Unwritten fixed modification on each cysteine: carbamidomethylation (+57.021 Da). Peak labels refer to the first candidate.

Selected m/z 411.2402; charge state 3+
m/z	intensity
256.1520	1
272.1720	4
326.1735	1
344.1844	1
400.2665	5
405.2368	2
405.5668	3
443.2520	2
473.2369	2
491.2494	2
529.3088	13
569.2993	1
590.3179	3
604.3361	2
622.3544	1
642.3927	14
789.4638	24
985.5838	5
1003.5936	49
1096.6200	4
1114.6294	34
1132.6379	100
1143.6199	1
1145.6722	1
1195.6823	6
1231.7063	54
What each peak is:
y4-H2O^2: 256.15
y2: 272.17
int. EK[hydroxyisobutyryl]-H2O: 326.17
int. EK[hydroxyisobutyryl]: 344.18
y3: 400.27
p-H2O^3: 405.24
p-NH3^3: 405.57
b3: 443.25
int. EK[hydroxyisobutyryl]F-H2O: 473.24
int. EK[hydroxyisobutyryl]F: 491.25
y4: 529.31
b4: 590.32
int. EK[hydroxyisobutyryl]FI: 604.34
y5: 642.39
y6: 789.46
y7-H2O: 985.58
y7: 1003.59
y8-H2O: 1114.63
y8: 1132.64
p: 1231.71
Best match: VEK[hydroxyisobutyryl]FIEKPR
Probability: 0.90
PTMs: hydroxyisobutyrylation on K3
Formula: C57H94N14O16
Error: +1.3 ppm
Cleavages seen: 7 of 8
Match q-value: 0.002
Observed mass: 1230.699 Da

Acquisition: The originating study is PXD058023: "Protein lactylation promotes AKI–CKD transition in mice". This sample is of Mus musculus origin. Sample details: material: kidney. Proteins were digested with trypsin. Spectra from timsTOF Pro. Where isotope peaks gave a fragment's charge, it was converted to its singly charged m/z.